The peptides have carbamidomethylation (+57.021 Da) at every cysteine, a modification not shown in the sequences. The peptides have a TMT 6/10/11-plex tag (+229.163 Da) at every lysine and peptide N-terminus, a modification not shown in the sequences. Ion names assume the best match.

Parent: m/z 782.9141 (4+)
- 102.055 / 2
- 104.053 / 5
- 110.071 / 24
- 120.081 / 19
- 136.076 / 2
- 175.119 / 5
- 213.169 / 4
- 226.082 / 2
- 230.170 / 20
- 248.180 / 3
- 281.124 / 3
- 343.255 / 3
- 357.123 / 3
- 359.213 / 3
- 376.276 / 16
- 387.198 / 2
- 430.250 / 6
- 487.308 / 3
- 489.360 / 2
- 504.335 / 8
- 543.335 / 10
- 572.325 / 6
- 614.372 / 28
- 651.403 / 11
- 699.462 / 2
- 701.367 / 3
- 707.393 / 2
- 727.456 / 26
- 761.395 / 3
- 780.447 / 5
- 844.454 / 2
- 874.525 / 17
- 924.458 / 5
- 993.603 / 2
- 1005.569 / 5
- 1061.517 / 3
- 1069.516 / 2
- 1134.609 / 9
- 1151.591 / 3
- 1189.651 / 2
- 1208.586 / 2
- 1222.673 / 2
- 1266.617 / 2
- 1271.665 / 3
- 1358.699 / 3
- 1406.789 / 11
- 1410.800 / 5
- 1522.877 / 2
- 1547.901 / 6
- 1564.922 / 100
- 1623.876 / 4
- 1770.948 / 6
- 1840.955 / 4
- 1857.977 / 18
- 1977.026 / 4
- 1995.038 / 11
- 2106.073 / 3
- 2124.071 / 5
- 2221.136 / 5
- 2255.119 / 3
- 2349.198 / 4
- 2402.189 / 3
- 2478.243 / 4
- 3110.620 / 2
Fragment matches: 102.055 is Imm-E | 104.053 is Imm-M | 110.071 is Imm-H | 120.081 is Imm-F | 230.170 is intact tag | 359.213 is b1 | 376.276 is y1 | 430.250 is b2 | 487.308 is y2-NH3 | 504.335 is y2 | 543.335 is b3 | 614.372 is b4 | 651.403 is y3 | 699.462 is a5 | 707.393 is internal-SFKD | 727.456 is b5 | 780.447 is y4 | 874.525 is b6 | 1005.569 is b7 | 1134.609 is b8 | 1151.591 is y7 | 1266.617 is y8 | 1271.665 is b9 | 1358.699 is b10 | 1623.876 is y9 | 1770.948 is y10 | 1840.955 is y11-NH3 | 1857.977 is y11 | 1977.026 is y12-H2O | 1995.038 is y12 | 2106.073 is y13-H2O | 2124.071 is y13 | 2221.136 is b15 | 2255.119 is y14 | 2349.198 is b16 | 2402.189 is y15 | 2478.243 is b17
Sequences that fit:
1) EAIAIFMEHSFKDENQEFQK - 0.99
Mods: only the fixed ones; Elemental formula: C133[13C]12H221N30[15N]3O41S; Monoisotopic mass: 3127.6257 Da; Error: +0.5 ppm; Bond coverage: 18 of 19; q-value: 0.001; Source protein: Guanylate-binding protein 6 (GBP6, Q6ZN66); Protein positions: 362-381; Protein's organism: Homo sapiens; Order not shown by the fragments: E14-N15

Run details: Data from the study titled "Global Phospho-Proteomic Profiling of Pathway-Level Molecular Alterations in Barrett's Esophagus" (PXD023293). Source species: Homo sapiens. Sample details: material: esophageal biopsy; multiplexed: Barrett's esophagus, paired adjacent normal and non-Barrett's control biopsies. Digestion enzyme: trypsin. Source instrument: Q Exactive HF-X. Fragments with a clear isotope pattern were recalculated as singly charged ions.